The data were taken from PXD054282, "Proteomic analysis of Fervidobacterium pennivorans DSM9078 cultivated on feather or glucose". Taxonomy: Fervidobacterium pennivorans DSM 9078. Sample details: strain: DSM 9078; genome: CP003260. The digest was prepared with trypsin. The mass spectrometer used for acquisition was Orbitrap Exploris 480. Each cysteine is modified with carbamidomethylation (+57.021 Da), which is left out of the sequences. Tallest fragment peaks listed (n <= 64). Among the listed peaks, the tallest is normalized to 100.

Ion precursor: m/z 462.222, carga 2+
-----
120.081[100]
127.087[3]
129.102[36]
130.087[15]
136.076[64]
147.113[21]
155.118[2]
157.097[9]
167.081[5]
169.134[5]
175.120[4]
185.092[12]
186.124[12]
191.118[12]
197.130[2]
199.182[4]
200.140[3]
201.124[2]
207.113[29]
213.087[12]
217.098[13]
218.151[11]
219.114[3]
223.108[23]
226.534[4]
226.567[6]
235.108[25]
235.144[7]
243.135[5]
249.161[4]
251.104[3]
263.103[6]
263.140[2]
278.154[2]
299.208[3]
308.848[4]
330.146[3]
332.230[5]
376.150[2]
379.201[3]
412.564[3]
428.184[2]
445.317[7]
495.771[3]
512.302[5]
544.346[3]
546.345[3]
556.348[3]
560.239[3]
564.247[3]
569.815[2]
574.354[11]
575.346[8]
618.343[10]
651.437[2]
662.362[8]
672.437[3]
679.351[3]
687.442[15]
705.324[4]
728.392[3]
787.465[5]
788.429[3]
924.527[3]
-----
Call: AFYYTMK
Assignment confidence: highly likely
Runners-up: none
Modifications: none
Formula: C45H62N8O11S
Theoretical neutral mass: 922.4259 Da
Share of listed intensity explained: 44%
Bond coverage: 4 of 6
Taxon: Fervidobacterium pennivorans
Neutral mass: 922.429 Da
Order not fixed by the main ion series: A1-F2
Ion assignments:
-----
120.081[100] [immonium F]
127.087[3] [?]
129.102[36] [y1-H2O]
130.087[15] [y1-NH3]
136.076[64] [immonium Y]
147.113[21] [y1]
155.118[2] [?]
157.097[9] [?]
167.081[5] [?]
169.134[5] [?]
175.120[4] [?]
185.092[12] [?]
186.124[12] [?]
191.118[12] [a2]
197.130[2] [?]
199.182[4] [?]
200.140[3] [?]
201.124[2] [?]
207.113[29] [?]
213.087[12] [?]
217.098[13] [?]
218.151[11] [?]
219.114[3] [b2]
223.108[23] [?]
226.534[4] [?]
226.567[6] [?]
235.108[25] [?]
235.144[7] [?]
243.135[5] [?]
249.161[4] [?]
251.104[3] [?]
263.103[6] [?]
263.140[2] [?]
278.154[2] [y2]
299.208[3] [?]
308.848[4] [?]
330.146[3] [?]
332.230[5] [?]
376.150[2] [?]
379.201[3] [y3]
412.564[3] [?]
428.184[2] [internal YYT]
445.317[7] [?]
495.771[3] [?]
512.302[5] [?]
544.346[3] [?]
546.345[3] [?]
556.348[3] [?]
560.239[3] [?]
564.247[3] [?]
569.815[2] [?]
574.354[11] [?]
575.346[8] [?]
618.343[10] [?]
651.437[2] [?]
662.362[8] [?]
672.437[3] [?]
679.351[3] [?]
687.442[15] [?]
705.324[4] [y5]
728.392[3] [?]
787.465[5] [?]
788.429[3] [?]
924.527[3] [?]
-----